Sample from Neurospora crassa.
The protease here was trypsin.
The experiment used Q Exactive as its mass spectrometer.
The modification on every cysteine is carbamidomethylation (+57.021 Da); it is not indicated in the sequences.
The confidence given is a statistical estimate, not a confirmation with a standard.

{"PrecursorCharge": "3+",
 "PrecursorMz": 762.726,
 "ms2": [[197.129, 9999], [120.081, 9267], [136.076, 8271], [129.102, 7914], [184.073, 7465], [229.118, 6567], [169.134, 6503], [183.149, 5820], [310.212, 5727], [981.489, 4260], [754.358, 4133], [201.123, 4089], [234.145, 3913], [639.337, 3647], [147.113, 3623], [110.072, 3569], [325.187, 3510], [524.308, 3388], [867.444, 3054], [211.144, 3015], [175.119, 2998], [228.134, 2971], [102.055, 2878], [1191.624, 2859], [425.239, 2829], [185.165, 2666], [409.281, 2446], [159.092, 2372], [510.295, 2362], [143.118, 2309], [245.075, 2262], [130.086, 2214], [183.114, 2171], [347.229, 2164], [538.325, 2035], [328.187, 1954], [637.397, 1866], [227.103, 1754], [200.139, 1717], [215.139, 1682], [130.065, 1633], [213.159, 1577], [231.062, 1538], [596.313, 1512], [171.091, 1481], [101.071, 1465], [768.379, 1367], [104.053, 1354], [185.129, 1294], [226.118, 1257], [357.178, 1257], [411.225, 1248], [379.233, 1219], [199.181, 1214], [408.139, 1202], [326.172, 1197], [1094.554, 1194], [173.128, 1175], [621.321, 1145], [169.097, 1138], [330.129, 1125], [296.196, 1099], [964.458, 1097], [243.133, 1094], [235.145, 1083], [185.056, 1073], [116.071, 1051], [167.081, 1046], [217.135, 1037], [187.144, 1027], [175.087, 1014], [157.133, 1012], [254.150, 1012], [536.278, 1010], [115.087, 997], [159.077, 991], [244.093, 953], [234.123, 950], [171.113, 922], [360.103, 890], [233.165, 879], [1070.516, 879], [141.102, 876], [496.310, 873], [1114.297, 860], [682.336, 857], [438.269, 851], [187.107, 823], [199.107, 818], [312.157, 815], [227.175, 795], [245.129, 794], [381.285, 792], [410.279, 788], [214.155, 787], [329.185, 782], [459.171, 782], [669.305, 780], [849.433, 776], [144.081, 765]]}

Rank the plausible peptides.
- IDVPVIVDDEPLNLDEYLSK (confident, 99%)

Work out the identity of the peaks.
136.076 [imm. Y], 129.102 [y1-18], 229.118 [b2], 310.212 [internal-PVI], 981.489 [y8], 754.358 [y6], 201.123 [a2], 234.145 [y2], 639.337 [y5], 147.113 [y1], 325.187 [internal-PLN], 524.308 [b5], 867.444 [y7], 102.055 [imm. E], 1191.624 [y10], 425.239 [b4], 409.281 [internal-VPVI], 510.295 [y4], 130.086 [y1-17], 347.229 [y3], 328.187 [b3], 637.397 [b6], 596.313 [y10^2], 411.225 [internal-DVPV], 408.139 [internal-DEY], 621.321 [y5-18], 330.129 [internal-VDD], 296.196 [internal-VPV], 964.458 [y8-17], 360.103 [internal-DDE], 496.310 [a5], 682.336 [internal-PLNLDE], 438.269 [internal-PLNL], 312.157 [internal-DVP], 459.171 [internal-VDDE], 849.433 [y7-18]

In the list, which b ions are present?
b2, b3, b4, b5 and b6.

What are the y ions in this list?
y1, y2, y3, y4, y5, y6, y7, y8 and y10.